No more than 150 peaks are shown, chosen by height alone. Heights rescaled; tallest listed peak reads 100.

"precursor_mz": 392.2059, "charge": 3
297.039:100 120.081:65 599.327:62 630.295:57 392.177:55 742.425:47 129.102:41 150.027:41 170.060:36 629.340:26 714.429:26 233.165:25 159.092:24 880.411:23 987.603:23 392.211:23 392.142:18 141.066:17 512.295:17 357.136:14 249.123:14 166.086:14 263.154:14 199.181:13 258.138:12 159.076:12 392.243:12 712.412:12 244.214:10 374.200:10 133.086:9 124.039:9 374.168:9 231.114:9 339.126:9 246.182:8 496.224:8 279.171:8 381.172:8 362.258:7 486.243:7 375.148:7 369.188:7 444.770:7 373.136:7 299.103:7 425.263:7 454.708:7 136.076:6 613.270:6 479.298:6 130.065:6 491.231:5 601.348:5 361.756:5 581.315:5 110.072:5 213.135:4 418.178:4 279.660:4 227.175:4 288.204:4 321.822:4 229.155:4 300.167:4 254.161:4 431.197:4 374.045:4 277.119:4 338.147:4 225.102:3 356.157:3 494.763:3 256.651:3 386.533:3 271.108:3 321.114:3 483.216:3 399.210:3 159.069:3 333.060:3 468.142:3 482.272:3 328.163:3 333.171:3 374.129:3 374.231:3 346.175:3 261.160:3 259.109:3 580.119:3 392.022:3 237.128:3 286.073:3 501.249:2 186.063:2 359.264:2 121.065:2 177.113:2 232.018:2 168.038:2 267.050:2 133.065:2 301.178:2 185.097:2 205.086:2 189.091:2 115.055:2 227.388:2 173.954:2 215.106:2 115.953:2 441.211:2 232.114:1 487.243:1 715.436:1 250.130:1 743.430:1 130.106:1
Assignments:
y2: 288.204
y3: 425.263
y3 2+: 213.135
y4: 512.295
y4 2+: 256.651
y5: 599.327
y5 2+: 300.167
y6: 712.412
y8 2+: 494.763
y5-H2O: 581.315
parent-NH3 3+: 386.533
imm(H): 110.072
imm(F): 120.081
imm(W): 159.092
Shortlist: {"WEFISSHRI": 0.99}
Modified residues: none
Chemical formula: C55H79N15O14
Monoisotopic mass: 1173.5931 Da
Cleavages seen: 6 of 8
Protein match: Palmitoyltransferase ZDHHC12 (ZDHHC12, Q96GR4)
Protein's organism: Homo sapiens

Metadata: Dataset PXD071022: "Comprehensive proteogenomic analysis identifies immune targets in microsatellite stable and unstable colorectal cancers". Origin (species): Homo sapiens. Sample conditions: material: primary tumor tissue (large intestine); clinical group: mucinous adenocarcinoma; extract: HLA class I peptides (W6/32 immunoprecipitation). The samples were not digested with a protease. Data were collected on Orbitrap Ascend.